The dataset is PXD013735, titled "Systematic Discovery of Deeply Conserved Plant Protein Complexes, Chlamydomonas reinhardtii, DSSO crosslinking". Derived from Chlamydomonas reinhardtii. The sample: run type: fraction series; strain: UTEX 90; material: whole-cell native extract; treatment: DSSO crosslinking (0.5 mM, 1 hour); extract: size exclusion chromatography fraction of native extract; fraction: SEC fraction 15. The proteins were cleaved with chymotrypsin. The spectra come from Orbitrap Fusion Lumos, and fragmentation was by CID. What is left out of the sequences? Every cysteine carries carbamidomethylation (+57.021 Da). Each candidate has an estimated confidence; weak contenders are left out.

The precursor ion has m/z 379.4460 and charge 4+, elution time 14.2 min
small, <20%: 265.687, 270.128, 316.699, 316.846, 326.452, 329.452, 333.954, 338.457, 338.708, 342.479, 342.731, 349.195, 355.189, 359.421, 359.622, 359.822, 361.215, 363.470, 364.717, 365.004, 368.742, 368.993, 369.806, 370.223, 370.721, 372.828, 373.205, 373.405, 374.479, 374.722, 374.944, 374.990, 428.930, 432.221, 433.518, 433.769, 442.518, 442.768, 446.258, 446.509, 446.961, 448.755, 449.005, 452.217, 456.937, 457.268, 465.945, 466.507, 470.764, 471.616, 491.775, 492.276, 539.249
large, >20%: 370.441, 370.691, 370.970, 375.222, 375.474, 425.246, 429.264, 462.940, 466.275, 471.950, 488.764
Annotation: none made
Best hit: unknown
Observed mass: 1513.755 Da